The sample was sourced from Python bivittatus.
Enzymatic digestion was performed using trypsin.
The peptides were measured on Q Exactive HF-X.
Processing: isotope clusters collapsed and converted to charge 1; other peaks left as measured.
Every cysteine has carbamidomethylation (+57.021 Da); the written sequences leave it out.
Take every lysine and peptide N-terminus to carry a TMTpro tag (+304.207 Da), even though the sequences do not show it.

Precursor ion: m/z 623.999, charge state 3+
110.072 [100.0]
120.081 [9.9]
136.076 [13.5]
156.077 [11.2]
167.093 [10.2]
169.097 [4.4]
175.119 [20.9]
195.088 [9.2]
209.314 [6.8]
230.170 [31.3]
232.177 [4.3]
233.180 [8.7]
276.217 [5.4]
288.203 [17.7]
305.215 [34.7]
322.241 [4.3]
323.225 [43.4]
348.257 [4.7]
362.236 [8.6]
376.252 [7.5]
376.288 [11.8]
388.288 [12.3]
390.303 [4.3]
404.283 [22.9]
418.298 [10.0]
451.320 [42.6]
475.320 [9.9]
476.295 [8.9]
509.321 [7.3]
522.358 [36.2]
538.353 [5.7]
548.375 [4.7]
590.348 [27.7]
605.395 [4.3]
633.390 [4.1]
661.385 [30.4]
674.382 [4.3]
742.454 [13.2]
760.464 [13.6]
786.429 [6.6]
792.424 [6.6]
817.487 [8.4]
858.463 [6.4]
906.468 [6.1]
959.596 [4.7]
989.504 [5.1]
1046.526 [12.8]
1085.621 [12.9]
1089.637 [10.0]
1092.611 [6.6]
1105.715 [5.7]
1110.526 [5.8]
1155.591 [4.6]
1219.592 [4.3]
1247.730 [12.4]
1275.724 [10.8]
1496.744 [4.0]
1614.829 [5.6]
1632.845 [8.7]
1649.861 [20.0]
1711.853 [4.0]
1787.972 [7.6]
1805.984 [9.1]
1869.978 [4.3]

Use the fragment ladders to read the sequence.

The neutral mass of the precursor (m/z 623.999, 3+) is 1868.975 Da.

y series, read from the C-terminus, beginning at water plus a proton (19.018):
y1 451.320: +432.302 = K(+304.21)
y2 522.358: +71.038 = A
y4 760.464: +238.106 = a gap (could be H + T, in either order)
y5 817.487: +57.023 = G
Last y ion to MH+: 1052.50 = a gap (residues unknown)

The b series goes from the N-terminus, and its starting value is a proton (1.007):
b1 404.283: +403.276 = V with the terminal +304.21
b2 475.320: +71.037 = A
b3 590.348: +115.028 = D
b4 661.385: +71.037 = A
b5 792.424: +131.039 = M
b6 906.468: +114.044 = N
b8 1110.526: +204.058 = a gap (could be G + M(+15.99), in either order)

Across the two ladders, b 906.468 to the complement of y 817.487: 147.03 = M(+15.99)

Combined: VADAMNM[Oxidation]G{238.106}AK. These steps give only the mass of each gap.

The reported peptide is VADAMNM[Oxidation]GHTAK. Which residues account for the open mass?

- HT: calculated 238.107, observed 238.106
Peptide mass: 1868.973 Da (calculated).

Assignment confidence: very strong
Ion assignments:
110.072 imm. H
167.093 int. GH-CO
195.088 int. GH
305.215 whole tag
376.288 a(1)+
404.283 b(1)+
451.320 y(1)+
475.320 b(2)+
522.358 y(2)+
590.348 b(3)+
605.395 y(3)-H2O+
633.390 a(4)+
661.385 b(4)+
742.454 y(4)-H2O+
760.464 y(4)+
792.424 b(5)+
817.487 y(5)+
906.468 b(6)+
989.504 b(7)-CH4SO+
1046.526 b(8)-CH4SO+
1110.526 b(8)+
1869.978 precursor+